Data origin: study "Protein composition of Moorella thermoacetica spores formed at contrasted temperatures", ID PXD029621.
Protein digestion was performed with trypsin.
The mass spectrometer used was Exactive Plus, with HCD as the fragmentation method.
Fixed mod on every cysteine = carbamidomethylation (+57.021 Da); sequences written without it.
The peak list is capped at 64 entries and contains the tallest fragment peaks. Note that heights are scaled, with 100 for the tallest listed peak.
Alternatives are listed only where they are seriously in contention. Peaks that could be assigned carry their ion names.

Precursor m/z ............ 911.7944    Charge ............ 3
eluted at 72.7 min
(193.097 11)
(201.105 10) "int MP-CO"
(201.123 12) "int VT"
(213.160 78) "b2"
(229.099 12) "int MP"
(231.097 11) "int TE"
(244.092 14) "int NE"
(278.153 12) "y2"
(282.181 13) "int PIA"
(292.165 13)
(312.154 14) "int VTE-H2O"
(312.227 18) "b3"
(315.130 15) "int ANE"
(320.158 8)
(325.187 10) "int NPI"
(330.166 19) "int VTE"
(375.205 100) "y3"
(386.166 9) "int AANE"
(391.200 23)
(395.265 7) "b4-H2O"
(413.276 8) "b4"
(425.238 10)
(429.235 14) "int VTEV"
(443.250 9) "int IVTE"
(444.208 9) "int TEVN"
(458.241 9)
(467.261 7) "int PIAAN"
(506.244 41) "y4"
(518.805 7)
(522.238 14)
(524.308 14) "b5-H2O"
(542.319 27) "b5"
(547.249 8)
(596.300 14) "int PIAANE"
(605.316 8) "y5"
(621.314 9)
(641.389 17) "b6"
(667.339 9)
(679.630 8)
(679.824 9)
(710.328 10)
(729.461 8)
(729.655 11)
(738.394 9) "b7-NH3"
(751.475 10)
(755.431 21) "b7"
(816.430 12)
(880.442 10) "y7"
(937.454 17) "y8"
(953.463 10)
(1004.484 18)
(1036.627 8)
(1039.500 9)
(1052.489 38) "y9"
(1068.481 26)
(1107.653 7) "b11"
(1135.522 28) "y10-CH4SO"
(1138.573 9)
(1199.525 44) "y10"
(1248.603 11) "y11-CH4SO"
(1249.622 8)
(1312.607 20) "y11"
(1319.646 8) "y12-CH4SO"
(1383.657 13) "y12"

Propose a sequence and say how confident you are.
VIVTEVNPIAANEALM[Oxidation]DGFQVMPMK (98%)

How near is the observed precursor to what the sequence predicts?
The error is +1.0 ppm, given a calculated m/z of 911.7935.